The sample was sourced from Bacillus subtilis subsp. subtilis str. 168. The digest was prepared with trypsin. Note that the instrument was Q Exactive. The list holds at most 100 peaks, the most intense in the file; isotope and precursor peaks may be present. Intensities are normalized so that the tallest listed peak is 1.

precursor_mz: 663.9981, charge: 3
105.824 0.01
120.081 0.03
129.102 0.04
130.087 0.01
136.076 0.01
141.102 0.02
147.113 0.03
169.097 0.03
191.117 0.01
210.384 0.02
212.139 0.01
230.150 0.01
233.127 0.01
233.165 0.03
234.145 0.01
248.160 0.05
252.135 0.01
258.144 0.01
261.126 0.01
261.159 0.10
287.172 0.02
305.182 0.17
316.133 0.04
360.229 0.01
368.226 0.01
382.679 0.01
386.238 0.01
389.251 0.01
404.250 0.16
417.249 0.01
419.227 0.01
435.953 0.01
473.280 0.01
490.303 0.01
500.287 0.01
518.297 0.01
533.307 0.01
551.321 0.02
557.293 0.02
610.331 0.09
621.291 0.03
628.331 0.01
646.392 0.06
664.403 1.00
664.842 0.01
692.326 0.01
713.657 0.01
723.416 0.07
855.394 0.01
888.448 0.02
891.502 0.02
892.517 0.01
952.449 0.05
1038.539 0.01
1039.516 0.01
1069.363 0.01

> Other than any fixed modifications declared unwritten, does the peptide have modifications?
Yes (oxidation on M10 and oxidation on M16).

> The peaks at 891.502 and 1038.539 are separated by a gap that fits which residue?
Peak-to-peak difference 147.037; matches methionine (M) with oxidation, residue mass 147.035.

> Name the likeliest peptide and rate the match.
RLAGPDIPAM(ox)PYAPTM(ox)EK (very strong)

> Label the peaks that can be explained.
147.113 (y1+), 621.291 (y5+), 692.326 (y6+), 855.394 (y7+), 952.449 (y8+), 248.160 (b5++), 610.331 (b6+), 723.416 (b7+), 891.502 (b9+), 1038.539 (b10+), 129.102 (y1-H2O+), 130.087 (y1-NH3+), 258.144 (y2-H2O+), 557.293 (y5-CH4SO+), 628.331 (y6-CH4SO+), 888.448 (y8-CH4SO+), 191.117 (b4-NH3++), 316.133 (internal-PAM(ox)), 136.076 (Imm-Y)